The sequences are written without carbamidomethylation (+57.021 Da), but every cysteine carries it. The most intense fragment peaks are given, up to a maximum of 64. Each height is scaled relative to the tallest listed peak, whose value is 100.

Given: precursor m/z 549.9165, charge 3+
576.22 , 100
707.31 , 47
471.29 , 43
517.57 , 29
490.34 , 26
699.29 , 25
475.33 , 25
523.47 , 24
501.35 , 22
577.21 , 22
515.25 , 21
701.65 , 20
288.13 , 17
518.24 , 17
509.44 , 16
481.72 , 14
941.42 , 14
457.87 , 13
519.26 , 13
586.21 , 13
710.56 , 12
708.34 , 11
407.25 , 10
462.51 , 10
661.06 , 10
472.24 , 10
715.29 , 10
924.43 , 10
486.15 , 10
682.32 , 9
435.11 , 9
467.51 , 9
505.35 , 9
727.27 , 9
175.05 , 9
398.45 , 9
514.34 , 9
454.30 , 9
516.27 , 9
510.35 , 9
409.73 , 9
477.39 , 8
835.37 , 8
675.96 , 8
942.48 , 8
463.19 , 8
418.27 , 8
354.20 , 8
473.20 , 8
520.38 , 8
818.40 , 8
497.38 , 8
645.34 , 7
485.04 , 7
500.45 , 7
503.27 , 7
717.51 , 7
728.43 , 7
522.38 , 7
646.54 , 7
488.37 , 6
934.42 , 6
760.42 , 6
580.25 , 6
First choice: VENENLNQMGDQEK - 0.99
Mods: none
Bonds covered: 7 of 13
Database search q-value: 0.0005
Order not fixed by the main ion series: V1-E2, N3-N5, D11-K14
Assigned peaks:
576.22 , 100 y(5)+
707.31 , 47 y(6)+
471.29 , 43 b(8)++
517.57 , 29 unknown
490.34 , 26 unknown
699.29 , 25 b(6)+
475.33 , 25 y(8)++
523.47 , 24 unknown
501.35 , 22 unknown
577.21 , 22 y(5)+ 13C
515.25 , 21 unknown
701.65 , 20 unknown
288.13 , 17 unknown
518.24 , 17 unknown
509.44 , 16 unknown
481.72 , 14 unknown
941.42 , 14 b(8)+
457.87 , 13 unknown
519.26 , 13 y(4)+
586.21 , 13 b(5)+
710.56 , 12 y(12)++
708.34 , 11 y(6)+ 13C
407.25 , 10 b(7)++
462.51 , 10 unknown
661.06 , 10 unknown
472.24 , 10 unknown
715.29 , 10 unknown
924.43 , 10 unknown
486.15 , 10 unknown
682.32 , 9 b(6)-NH3+
435.11 , 9 unknown
467.51 , 9 unknown
505.35 , 9 unknown
727.27 , 9 unknown
175.05 , 9 unknown
398.45 , 9 unknown
514.34 , 9 unknown
454.30 , 9 unknown
516.27 , 9 unknown
510.35 , 9 unknown
409.73 , 9 unknown
477.39 , 8 unknown
835.37 , 8 y(7)+
675.96 , 8 unknown
942.48 , 8 b(8)+ 13C
463.19 , 8 unknown
418.27 , 8 y(7)++
354.20 , 8 y(6)++
473.20 , 8 unknown
520.38 , 8 unknown
818.40 , 8 y(7)-NH3+
497.38 , 8 unknown
645.34 , 7 unknown
485.04 , 7 unknown
500.45 , 7 unknown
503.27 , 7 unknown
717.51 , 7 unknown
728.43 , 7 unknown
522.38 , 7 unknown
646.54 , 7 unknown
488.37 , 6 unknown
934.42 , 6 unknown
760.42 , 6 unknown
580.25 , 6 unknown

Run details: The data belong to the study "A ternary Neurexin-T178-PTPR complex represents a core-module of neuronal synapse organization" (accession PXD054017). The study covers Mus musculus and Rattus norvegicus. Experimental condition: material: brain membrane fraction; treatment: affinity purification with anti-NRX1-3; method: Orbitrap Elite, CID top10. Protease: trypsin. Note that fragmentation was by CID. Expect fragment mass errors of up to 0.5 m/z.